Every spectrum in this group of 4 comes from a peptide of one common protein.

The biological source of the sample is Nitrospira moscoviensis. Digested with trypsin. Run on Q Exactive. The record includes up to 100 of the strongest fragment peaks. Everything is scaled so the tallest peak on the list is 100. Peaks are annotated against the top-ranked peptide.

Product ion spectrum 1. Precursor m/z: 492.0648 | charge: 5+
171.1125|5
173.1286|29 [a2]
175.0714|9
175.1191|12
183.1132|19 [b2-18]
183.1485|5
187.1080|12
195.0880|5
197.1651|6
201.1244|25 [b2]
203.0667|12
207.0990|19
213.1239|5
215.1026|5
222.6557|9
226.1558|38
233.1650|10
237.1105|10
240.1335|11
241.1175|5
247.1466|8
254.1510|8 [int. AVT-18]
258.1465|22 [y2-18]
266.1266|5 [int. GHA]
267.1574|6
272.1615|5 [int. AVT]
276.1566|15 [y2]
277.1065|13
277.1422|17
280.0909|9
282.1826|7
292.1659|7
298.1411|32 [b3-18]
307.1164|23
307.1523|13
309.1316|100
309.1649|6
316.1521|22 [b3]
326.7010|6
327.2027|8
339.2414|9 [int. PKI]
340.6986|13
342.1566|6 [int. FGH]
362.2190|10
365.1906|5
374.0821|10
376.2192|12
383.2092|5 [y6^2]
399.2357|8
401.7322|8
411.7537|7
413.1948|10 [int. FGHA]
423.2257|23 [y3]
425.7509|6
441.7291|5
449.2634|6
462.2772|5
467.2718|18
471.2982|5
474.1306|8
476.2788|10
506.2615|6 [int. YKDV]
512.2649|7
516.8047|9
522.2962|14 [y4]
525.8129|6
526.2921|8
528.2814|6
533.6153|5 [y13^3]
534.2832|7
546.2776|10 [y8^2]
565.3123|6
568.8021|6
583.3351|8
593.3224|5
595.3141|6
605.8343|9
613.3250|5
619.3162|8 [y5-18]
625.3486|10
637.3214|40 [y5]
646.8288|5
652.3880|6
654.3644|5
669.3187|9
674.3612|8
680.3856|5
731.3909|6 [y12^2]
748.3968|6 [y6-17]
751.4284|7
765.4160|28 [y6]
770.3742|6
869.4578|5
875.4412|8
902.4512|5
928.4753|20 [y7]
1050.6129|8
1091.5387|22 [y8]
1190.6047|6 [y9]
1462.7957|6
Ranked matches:
1. ISDPKIFGHAVTVYYKDVFEK | secure

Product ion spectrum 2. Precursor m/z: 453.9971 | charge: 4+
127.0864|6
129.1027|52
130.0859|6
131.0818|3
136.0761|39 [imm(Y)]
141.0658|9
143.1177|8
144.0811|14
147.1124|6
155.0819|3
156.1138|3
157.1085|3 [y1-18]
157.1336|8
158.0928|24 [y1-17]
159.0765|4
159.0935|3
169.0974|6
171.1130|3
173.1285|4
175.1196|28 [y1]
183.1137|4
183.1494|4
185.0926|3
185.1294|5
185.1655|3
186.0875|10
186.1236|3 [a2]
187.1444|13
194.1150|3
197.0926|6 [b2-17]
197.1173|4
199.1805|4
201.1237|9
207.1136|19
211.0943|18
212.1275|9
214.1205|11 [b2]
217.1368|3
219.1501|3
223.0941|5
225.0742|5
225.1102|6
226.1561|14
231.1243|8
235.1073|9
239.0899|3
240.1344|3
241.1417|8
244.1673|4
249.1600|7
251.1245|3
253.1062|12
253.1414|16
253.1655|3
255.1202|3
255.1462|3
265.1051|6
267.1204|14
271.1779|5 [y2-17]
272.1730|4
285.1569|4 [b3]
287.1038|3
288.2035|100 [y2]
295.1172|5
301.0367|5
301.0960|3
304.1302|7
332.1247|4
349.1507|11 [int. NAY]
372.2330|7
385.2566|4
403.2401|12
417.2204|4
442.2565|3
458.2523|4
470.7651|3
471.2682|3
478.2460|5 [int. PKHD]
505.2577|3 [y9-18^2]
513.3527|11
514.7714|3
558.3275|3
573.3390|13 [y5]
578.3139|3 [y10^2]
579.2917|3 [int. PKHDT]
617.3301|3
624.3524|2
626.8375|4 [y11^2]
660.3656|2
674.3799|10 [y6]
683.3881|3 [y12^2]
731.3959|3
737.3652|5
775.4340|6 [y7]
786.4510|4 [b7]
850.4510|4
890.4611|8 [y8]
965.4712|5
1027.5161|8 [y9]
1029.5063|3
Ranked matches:
1. VNAYLPKHDTTGLDIR | secure

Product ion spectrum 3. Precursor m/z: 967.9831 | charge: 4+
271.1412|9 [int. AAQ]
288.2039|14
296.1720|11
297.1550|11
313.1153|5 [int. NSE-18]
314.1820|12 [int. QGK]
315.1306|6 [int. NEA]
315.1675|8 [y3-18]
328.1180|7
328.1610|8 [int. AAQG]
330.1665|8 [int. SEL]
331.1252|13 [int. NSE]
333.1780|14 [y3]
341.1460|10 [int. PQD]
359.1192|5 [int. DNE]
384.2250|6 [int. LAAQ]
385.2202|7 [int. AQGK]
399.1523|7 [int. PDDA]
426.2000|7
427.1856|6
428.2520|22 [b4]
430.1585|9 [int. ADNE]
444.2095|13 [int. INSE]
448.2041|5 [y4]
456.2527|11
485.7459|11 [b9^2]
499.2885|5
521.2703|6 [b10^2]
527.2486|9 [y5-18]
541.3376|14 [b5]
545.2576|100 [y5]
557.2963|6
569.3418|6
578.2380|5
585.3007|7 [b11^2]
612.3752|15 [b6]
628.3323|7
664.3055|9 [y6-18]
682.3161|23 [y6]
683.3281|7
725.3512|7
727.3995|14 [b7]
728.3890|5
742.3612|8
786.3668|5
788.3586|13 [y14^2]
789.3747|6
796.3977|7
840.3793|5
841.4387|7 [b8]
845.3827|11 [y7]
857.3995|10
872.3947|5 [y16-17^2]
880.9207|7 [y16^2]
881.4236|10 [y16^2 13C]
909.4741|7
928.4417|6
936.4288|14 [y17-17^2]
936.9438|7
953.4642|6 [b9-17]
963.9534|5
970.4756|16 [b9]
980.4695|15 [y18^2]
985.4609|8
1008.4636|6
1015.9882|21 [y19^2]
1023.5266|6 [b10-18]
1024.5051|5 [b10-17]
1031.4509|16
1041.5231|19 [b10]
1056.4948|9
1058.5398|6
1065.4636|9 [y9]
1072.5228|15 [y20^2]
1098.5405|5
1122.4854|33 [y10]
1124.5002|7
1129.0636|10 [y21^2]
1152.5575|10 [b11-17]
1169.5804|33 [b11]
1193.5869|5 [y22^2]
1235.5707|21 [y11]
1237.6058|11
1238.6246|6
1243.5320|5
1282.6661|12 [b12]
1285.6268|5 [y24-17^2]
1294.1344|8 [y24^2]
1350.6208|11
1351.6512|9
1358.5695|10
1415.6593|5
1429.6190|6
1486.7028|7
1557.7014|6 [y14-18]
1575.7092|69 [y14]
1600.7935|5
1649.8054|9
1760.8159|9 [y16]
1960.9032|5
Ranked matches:
1. IAKDLADNEAQINSELLAAQGKPQDIGGYYHPDDAK | secure

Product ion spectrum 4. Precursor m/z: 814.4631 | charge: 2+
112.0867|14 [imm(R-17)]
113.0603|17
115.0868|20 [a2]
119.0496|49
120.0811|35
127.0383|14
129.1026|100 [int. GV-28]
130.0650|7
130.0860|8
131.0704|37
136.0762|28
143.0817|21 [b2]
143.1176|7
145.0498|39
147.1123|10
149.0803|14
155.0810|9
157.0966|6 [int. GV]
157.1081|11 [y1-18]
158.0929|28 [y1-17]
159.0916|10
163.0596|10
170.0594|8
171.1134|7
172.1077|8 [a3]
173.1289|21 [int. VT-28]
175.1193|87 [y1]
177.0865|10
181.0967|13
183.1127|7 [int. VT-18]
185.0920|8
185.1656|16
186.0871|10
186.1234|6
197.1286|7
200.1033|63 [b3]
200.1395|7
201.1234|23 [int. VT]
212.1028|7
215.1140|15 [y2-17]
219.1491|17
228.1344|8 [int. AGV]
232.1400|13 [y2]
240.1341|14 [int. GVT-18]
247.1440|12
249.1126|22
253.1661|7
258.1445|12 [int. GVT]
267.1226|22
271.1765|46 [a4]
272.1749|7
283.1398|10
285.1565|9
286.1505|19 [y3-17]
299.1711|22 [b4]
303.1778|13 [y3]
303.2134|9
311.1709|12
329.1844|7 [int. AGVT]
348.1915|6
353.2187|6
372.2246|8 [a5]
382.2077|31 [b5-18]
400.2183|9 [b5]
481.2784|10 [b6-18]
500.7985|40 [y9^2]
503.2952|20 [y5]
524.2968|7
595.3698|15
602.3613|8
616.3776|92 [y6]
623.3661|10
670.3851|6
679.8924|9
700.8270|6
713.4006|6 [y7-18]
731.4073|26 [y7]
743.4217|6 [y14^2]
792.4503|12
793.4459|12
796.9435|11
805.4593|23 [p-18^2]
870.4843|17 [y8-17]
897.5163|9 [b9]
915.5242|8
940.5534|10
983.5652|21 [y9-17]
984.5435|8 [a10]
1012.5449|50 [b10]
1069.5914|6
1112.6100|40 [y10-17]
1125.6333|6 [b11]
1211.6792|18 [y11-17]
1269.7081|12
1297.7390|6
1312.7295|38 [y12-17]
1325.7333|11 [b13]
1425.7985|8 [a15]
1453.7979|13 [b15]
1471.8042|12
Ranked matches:
1. AAGVTVELRDISLAGR | secure

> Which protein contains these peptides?
Isocitrate dehydrogenase [NADP] (idh, A0A0K2G8E9).

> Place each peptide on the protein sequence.
AAGVTVELRDISLAGR (33-48), ISDPKIFGHAVTVYYKDVFEK (262-282), VNAYLPKHDTTGLDIR (503-518), IAKDLADNEAQINSELLAAQGKPQDIGGYYHPDDAK (688-723).

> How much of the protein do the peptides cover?
Together they cover 89 out of 743 residues (12%).